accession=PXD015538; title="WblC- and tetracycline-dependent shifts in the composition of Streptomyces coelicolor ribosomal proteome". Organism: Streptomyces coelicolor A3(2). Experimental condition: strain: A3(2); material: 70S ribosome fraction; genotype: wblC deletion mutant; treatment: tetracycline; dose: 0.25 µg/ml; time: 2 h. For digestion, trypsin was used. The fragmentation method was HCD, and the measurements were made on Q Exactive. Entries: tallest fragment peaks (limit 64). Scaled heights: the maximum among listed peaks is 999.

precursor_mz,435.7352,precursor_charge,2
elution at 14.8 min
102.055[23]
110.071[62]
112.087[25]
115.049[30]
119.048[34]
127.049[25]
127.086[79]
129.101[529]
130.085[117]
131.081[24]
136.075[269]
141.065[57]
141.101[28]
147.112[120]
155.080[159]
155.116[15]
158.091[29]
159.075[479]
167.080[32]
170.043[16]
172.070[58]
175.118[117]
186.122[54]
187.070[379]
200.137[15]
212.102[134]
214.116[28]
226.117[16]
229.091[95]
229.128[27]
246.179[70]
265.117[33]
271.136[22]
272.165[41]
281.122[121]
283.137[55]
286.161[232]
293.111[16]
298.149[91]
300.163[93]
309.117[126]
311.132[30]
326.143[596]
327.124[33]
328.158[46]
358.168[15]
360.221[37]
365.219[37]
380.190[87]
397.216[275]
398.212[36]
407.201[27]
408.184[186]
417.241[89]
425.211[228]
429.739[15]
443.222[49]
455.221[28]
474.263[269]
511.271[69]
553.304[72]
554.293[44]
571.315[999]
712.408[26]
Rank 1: DAIPGGNVK
Confidence: near certain, 99%
PTMs: none; Backbone bonds with an ion: 7 of 8; From protein: Large ribosomal subunit protein uL14 (rplN, Q9L0D0); Protein positions: 45-53; Taxon: Streptomyces coelicolor; Precursor neutral mass: 869.456 Da; Residues the ladder does not order: D1-A2
Peaks accounted for:
- 571.315: y6
- 326.143: int PGGN
- 129.101: y1-H2O
- 159.075: a2
- 187.070: b2
- 474.263: y5
- 286.161: y6++
- 425.211: int PGGNV
- 155.080: int PG
- 212.102: int PGG
- 147.112: y1
- 130.085: y1-NH3
- 229.091: int GGN
- 417.241: y4
- 127.086: int PG-CO
- 246.179: y2
- 172.070: int GN
- 186.122: int NV-CO
- 328.158: int GGNV
- 554.293: y6-NH3
- 360.221: y3
- 115.049: int GG
- 214.116: int NV
- 271.136: int GNV